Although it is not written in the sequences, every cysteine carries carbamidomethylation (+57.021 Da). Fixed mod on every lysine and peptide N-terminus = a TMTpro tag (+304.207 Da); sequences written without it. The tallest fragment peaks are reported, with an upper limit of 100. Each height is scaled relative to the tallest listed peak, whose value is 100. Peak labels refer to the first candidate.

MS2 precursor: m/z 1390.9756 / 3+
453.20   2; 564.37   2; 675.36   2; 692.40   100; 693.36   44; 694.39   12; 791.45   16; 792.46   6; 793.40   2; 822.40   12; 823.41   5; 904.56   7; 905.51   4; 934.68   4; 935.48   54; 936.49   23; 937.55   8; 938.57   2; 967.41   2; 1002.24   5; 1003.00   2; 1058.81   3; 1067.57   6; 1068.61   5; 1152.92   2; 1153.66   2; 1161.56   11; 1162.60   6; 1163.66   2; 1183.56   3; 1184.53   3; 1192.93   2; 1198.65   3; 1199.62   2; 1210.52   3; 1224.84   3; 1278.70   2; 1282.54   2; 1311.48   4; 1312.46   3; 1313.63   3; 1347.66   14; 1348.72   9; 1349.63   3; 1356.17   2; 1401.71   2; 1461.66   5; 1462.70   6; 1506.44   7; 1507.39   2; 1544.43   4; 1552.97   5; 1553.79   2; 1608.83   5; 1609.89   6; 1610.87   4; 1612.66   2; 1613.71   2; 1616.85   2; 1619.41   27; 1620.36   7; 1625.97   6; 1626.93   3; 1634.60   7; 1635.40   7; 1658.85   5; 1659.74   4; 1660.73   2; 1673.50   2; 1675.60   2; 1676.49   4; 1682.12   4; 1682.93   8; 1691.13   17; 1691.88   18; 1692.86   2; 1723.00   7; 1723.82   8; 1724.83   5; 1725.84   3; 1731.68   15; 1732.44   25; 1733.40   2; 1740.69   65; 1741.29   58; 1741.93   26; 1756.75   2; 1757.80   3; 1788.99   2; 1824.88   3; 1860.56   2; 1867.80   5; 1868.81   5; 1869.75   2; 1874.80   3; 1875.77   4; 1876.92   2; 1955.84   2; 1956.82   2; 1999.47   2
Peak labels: 692.40: y6, 1740.69: b28^2, 935.48: b5, 936.49: b5 M+1, 1691.13: b27^2, 791.45: y7, 1347.66: b8, 822.40: b4, 1161.56: b7, 1348.72: b8 M+1, 904.56: y8, 1162.60: b7 M+1, 792.46: y7 M+1, 1067.57: y9, 1868.81: b13 M+1, 823.41: b4 M+1, 1461.66: b9, 1658.85: y15, 1608.83: b10, 1867.80: b13, 1659.74: y15 M+1, 1875.77: y17 M+1, 905.51: y8 M+1, 1183.56: b18-H2O^2, 1874.80: y17, 1198.65: y10, 1199.62: y10 M+1, 564.37: b2, 453.20: y3
Proposed sequence: CVEELPEWNFDGSSTLQSEGSNSDMYLVPAAMFR (confident)
Mods: only the fixed ones
Molecular formula: C175[13C]7H273N43[15N]2O61S3
Calculated mass: 4169.8981 Da
Error: +1.6 ppm
Bond coverage: 16 of 33
From protein: Glutamine synthetase (GLUL, P15104)
Protein's organism: Homo sapiens
Measured neutral mass: 4169.905 Da

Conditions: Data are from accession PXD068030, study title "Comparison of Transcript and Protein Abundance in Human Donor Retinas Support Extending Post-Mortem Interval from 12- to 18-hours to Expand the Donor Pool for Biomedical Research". The sample was sourced from Homo sapiens. Sample conditions: material: retina (macular punch inferior to fovea); mixed in multiplex: post-mortem interval 12 h and 18 h, 7 donors; fraction: high pH fraction 27% acetonitrile. Protease: trypsin. Fragmentation: CID; instrument: Orbitrap Eclipse. Fragment masses are of low resolution, good to about 0.5 m/z.